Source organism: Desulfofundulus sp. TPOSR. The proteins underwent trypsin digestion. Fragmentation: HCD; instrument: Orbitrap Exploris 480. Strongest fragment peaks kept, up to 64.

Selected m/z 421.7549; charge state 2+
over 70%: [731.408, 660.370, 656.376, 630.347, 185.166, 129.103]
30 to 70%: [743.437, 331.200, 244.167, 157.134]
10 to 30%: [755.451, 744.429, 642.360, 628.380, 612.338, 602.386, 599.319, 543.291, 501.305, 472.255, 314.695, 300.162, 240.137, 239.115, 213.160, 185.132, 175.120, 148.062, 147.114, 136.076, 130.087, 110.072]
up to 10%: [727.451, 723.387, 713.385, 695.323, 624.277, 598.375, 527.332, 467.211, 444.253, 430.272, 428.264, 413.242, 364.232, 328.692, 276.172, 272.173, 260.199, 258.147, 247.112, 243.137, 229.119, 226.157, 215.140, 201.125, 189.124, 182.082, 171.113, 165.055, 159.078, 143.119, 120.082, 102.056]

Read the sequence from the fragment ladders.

The precursor sits at m/z 421.7549 with charge 2+, so the neutral mass is 841.495 Da.

The y ions, taken from the C-terminus, build up from water plus a proton (19.018):
y1 147.114: +128.096 = K
y2 244.167: +97.053 = P
y3 331.200: +87.033 = S
y4 430.272: +99.072 = V
y5 501.305: +71.033 = A
y6 630.347: +129.042 = E
y7 743.437: +113.090 = L/I
Gap between the last y ion and the whole peptide (MH+): 99.07 = V

Beginning at a proton (1.007), read the b ions from the N-terminus:
b2 213.160: +212.153 = possibly L/I + V (order not shown)
b4 413.242: +200.082 = possibly A + E (order not shown)

We match the spectrum to VLEAVSPK, calculated mass 841.491 Da. The masses do not tell L from I, so that choice is not read from the ladders.

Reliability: 99%
Fragment ions: 630.35 y6, 185.17 a2, 129.10 y1-H2O, 244.17 y2, 743.44 y7, 331.20 y3, 213.16 b2, 147.11 y1, 501.31 y5, 612.34 y6-H2O, 130.09 y1-NH3, 240.14 AVS-H2O internal, 102.06 immonium E, 430.27 y4, 226.16 y2-H2O, 413.24 b4, 258.15 AVS internal